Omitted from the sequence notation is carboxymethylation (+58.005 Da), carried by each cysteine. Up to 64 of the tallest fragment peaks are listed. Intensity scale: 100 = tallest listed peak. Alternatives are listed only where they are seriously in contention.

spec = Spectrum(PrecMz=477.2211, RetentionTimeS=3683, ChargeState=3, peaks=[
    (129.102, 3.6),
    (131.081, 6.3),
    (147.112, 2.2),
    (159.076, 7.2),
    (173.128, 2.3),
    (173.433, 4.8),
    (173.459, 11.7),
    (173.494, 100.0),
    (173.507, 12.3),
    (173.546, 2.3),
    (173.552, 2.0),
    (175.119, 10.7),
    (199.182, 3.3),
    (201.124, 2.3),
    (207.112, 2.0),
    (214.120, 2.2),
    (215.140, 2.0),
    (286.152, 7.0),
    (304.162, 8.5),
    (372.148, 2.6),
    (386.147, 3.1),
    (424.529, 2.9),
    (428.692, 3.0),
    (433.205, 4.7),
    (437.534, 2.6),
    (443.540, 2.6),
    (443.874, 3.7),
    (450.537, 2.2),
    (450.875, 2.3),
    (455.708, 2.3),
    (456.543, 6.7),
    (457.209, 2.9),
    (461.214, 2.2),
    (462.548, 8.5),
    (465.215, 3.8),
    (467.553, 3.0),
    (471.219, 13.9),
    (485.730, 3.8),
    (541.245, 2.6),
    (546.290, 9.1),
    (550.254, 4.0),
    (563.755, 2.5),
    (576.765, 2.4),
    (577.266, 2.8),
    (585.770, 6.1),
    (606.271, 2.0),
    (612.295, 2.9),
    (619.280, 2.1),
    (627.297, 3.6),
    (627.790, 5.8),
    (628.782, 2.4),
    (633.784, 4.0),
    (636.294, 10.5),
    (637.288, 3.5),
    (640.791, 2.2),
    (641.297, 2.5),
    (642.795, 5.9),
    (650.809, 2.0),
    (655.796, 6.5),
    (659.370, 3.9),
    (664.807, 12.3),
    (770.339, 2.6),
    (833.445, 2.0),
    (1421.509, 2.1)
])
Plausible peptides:
- TGTAEVSSILEER, carrying a calcium ion in place of two protons (+37.947 Da) at an undetermined site (90%)
Neutral mass: 1428.641 Da
Interpreted peaks:
mz,ion
131.081,a2
159.076,b2
175.119,y1
286.152,y2-H2O
304.162,y2
424.529,y11 3+
433.205,y3
443.540,y12 3+
443.874,y12 3+ 13C
471.219,precursor-H2O 3+
541.245,y9-H2O 2+
546.290,y4
550.254,y9 2+
576.765,y10-H2O 2+
577.266,y10-H2O 2+ 13C
585.770,y10 2+
627.297,y11-H2O 2+
627.790,y11-NH3 2+
636.294,y11 2+
655.796,y12-H2O 2+
659.370,y5
664.807,y12 2+
833.445,y7

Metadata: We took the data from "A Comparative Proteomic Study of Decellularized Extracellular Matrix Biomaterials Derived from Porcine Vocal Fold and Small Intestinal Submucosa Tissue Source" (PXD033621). The sample derives from Sus scrofa. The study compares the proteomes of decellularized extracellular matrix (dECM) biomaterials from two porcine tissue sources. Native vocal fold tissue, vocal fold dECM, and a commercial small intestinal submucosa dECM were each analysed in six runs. The sample: material: vocal fold; treatment: native (not decellularized). For digestion, trypsin was used. The mass spectrometer was Orbitrap Fusion.